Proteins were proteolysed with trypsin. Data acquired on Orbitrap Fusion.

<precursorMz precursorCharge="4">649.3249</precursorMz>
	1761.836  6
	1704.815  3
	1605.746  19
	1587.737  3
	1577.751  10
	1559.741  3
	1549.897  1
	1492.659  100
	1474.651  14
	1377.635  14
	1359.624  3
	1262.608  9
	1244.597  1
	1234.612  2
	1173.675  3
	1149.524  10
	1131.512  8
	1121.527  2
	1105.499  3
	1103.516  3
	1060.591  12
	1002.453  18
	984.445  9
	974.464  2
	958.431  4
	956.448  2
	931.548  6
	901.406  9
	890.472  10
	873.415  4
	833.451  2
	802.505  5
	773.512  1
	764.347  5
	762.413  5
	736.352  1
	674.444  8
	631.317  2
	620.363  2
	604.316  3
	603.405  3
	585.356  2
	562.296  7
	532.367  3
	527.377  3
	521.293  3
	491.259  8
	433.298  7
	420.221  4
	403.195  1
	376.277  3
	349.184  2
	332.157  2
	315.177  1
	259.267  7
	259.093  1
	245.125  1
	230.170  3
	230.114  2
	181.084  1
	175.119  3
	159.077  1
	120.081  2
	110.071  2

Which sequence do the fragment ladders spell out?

Charge 4+ and m/z 649.3249 put the neutral mass of the precursor at 2593.270 Da.

y ladder as read from the C-terminus, with water plus a proton (19.018) as the base:
y1 175.119: +156.101 = R
y3 349.184: +174.065 = tentatively S + S
y4 420.221: +71.037 = A
y5 491.259: +71.038 = A
y6 562.296: +71.037 = A
y8 762.413: +200.117 = possibly L/I + S, or T + V (order not shown)
y9 833.451: +71.038 = A
y10 890.472: +57.021 = G
What remains between the final y ion and the whole peptide (MH+)? 1703.81 = an unassigned stretch

Starting from a proton (1.007), the b series reads from the N-terminus:
b ion 604.316: +603.309 = an unassigned stretch
b ion 764.347: +160.031 = C(+57.02)
b ion 901.406: +137.059 = H
b ion 1002.453: +101.047 = T
b ion 1149.524: +147.071 = F
b ion 1262.608: +113.084 = L/I
b ion 1377.635: +115.027 = D
b ion 1492.659: +115.024 = D
b ion 1605.746: +113.087 = L/I
b ion 1704.815: +99.069 = V
b ion 1761.836: +57.021 = G

From these steps alone: <603.309>C(cam)HTFLDDLVGA<200.117>AAA<174.065>R. Read L as L or I.

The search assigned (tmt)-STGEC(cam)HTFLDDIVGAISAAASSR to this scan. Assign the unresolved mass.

603.309 Da is (tmt)-STGE, whose residues add up to 603.307.
200.117 Da is IS, whose residues add up to 200.116.
174.065 Da is SS, whose residues add up to 174.064.
The whole peptide comes to 2593.265 Da, against 2593.270 measured.

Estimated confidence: 99%
Fragment matches:
- 110.07: H immonium
- 120.08: F immonium
- 159.08: internal TG
- 175.12: y1
- 230.11: internal SAA
- 230.17: tag ion
- 245.13: y2-NH3
- 332.16: y3-NH3
- 349.18: y3
- 403.20: y4-NH3
- 420.22: y4
- 491.26: y5
- 562.30: y6
- 604.32: b4
- 631.32: y7-H2O
- 736.35: a5
- 762.41: y8
- 764.35: b5
- 833.45: y9
- 873.42: a6
- 890.47: y10
- 901.41: b6
- 974.46: a7
- 984.45: b7-H2O
- 1002.45: b7
- 1121.53: a8
- 1131.51: b8-H2O
- 1149.52: b8
- 1234.61: a9
- 1244.60: b9-H2O
- 1262.61: b9
- 1359.62: b10-H2O
- 1377.64: b10
- 1474.65: b11-H2O
- 1492.66: b11
- 1577.75: a12
- 1587.74: b12-H2O
- 1605.75: b12
- 1704.82: b13
- 1761.84: b14